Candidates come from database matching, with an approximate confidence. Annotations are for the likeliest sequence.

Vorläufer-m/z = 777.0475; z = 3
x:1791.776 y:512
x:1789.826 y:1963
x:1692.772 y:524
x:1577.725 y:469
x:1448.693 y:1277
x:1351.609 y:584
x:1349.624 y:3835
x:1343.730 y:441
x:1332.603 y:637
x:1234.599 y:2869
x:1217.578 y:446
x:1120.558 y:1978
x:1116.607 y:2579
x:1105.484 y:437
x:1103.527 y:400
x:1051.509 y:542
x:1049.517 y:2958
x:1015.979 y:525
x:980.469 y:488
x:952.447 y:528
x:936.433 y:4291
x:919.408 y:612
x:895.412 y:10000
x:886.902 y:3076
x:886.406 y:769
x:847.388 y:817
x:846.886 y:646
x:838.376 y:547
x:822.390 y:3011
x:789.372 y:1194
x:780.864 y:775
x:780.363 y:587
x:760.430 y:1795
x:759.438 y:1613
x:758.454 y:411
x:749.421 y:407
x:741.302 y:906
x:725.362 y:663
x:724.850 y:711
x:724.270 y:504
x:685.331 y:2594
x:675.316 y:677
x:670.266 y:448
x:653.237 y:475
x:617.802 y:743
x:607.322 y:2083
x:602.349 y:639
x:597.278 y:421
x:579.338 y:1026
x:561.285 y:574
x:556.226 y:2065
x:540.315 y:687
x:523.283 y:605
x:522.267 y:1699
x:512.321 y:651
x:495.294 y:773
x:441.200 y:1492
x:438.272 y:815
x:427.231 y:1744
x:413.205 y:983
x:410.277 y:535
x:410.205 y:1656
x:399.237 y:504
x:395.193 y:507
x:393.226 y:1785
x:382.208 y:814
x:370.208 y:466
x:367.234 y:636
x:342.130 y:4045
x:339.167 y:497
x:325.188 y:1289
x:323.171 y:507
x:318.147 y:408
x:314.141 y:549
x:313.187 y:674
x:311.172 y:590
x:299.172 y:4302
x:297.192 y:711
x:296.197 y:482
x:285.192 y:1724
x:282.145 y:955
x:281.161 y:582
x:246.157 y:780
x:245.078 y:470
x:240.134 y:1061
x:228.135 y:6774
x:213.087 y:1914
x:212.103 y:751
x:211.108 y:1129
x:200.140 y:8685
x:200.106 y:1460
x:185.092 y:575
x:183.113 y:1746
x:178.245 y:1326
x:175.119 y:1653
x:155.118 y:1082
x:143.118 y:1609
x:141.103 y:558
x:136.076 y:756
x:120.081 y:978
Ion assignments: y1 = 175.119; y2 = 246.157; y3 = 393.226; y4 = 522.267; y5 = 685.331; y6 = 822.390; y7 = 936.433; y8 = 1049.517; y9 = 1120.558; y10 = 1234.599; y10^2+ = 617.802; y11 = 1349.624; y11^2+ = 675.316; y12 = 1448.693; y12^2+ = 724.850; y13 = 1577.725; y13^2+ = 789.372; y14 = 1692.772; y14^2+ = 846.886; y15 = 1789.826; y15^2+ = 895.412; y17^2+ = 980.469; y18^2+ = 1015.979; y19^2+ = 1051.509; b2 = 228.135; b3 = 299.172; b4 = 370.208; b5 = 427.231; b6 = 540.315; y7-NH3 = 919.408; y9-NH3 = 1103.527; y10-NH3 = 1217.578; y11-NH3 = 1332.603; y13-H2O^2+ = 780.363; y13-NH3^2+ = 780.864; y14-NH3^2+ = 838.376; y15-H2O^2+ = 886.406; y15-NH3^2+ = 886.902; b2-NH3 = 211.108; b3-H2O = 281.161; b3-NH3 = 282.145; b5-NH3 = 410.205; b6-NH3 = 523.283; a2 = 200.140; a5 = 399.237; a6 = 512.321; int(PD-CO) = 185.092; int(PD) = 213.087; int(DE) = 245.078; int(LAAG) = 313.187; int(PDE) = 342.130; int(PDEV) = 441.200; int(PDEVD) = 556.226; int(PDEVDN) = 670.266; F immonium = 120.081; Y immonium = 136.076; y14^2+ iso1 = 847.388
Peptide: NLAAGIPDEVDNALNHYEFAR
Certainty: almost certain, 99%
Mods: none
Molecular formula: C102H153N29O34
Precursor error: +3.1 ppm
Share of listed intensity explained: 72%
Bonds covered: 19 of 20
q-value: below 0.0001
Observed mass: 2328.121 Da
Apparently also in the isolation window: IPGGLPAIIDPSTFR, 2+, precursor 777.44. Ions: b4 = 325.188; b5 = 438.272; y5 = 607.322; y10 = 1116.607; y13 = 1343.730

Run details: Taxon: Moorella thermoacetica ATCC 39073. Sample conditions: strain: ATCC 39073. The proteins underwent trypsin digestion. Note that the data were acquired on Orbitrap Fusion Lumos with HCD fragmentation.